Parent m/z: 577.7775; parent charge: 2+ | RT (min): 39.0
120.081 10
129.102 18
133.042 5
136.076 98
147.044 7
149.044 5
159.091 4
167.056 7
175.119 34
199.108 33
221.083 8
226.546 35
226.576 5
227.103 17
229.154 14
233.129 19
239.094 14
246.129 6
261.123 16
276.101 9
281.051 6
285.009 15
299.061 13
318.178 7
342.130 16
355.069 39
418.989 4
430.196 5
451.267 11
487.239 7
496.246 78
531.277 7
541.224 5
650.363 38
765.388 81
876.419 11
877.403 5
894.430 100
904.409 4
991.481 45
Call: YPEDAQYIR
Confidence in the match: 0.99
Other possibilities: none
Modified residues: none
Monoisotopic mass: 1153.5404 Da
Explained intensity: 71%
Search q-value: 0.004
Protein's organism: Fervidobacterium changbaicum
Neutral mass: 1153.540 Da
Peak labels:
m/z 136.076: Imm-Y
m/z 175.119: y1
m/z 199.108: int(PE-CO)
m/z 227.103: int(PE)
m/z 233.129: a2
m/z 261.123: b2
m/z 342.130: int(PED)
m/z 451.267: y3
m/z 487.239: y8-H2O++
m/z 496.246: y8++
m/z 541.224: int(PEDAQ)
m/z 650.363: y5
m/z 765.388: y6
m/z 876.419: y7-H2O
m/z 877.403: y7-NH3
m/z 894.430: y7
m/z 991.481: y8

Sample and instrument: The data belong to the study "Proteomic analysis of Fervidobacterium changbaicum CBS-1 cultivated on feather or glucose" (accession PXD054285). Sample from Fervidobacterium changbaicum. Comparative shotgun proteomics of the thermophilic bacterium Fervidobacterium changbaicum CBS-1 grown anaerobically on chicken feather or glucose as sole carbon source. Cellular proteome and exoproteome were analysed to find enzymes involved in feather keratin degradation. Bead-beating protein extraction, short SDS-PAGE migration, single band excision, cysteine alkylation, trypsin digestion; Exploris 480 data-dependent acquisition, label-free spectral counting. Recorded for this sample: strain: CBS-1; genome: CP026721. The protease here was trypsin. Acquisition was done on Orbitrap Exploris 480.